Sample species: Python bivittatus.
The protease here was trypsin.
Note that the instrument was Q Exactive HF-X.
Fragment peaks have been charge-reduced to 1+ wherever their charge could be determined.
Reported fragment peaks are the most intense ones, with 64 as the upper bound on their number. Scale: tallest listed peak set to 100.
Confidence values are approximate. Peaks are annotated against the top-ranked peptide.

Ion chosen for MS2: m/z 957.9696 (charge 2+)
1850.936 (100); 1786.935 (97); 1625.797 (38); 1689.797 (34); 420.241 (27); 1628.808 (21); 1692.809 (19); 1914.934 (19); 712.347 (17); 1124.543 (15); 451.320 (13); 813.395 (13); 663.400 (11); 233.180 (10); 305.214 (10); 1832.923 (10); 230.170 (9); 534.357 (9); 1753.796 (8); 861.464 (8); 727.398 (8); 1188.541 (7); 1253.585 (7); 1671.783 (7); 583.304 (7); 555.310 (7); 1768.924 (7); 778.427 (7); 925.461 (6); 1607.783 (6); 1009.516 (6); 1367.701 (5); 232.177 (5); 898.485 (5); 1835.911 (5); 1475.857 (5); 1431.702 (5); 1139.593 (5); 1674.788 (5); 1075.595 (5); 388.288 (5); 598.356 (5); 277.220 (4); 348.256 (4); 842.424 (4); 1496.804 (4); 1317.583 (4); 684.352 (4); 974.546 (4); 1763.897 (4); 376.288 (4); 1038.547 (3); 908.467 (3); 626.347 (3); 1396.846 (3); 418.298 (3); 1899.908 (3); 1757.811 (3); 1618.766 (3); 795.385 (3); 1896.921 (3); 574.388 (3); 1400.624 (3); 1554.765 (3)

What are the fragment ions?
{"y1 +K(+304.21)": 451.320, "y2 +M(+15.99)": 598.356, "y3 +E": 727.398, "y4 +D": 842.424, "b1 +(+304.21)-D": 420.241, "b2 +Y": 583.304, "b3 +E": 712.347, "b4 +T": 813.395, "b7 +LM(+15.99)D": 1188.541, "b8 +E": 1317.583, "y2-CH4SO": 534.357, "y3-CH4SO": 663.400, "y4-CH4SO": 778.427, "y5-CH4SO": 925.461, "y6-CH4SO": 1038.547, "y7-CH4SO": 1139.593, "y9-CH4SO": 1431.702, "b4-H2O": 795.385, "b5-H2O": 908.467, "b6-CH4SO": 1009.516, "b7-CH4SO": 1124.543, "b8-CH4SO": 1253.585, "b9-CH4SO": 1400.624, "a2": 555.310, "a3": 684.352, "precursor": 1914.934, "tag ion": 305.214}

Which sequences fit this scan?
1. (+304.21)-DYETLM(+15.99)DEM(+15.99)K(+304.21) (99%)

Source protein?
MICOS complex subunit (APOOL, A0A9F2R287), residues 239 to 248.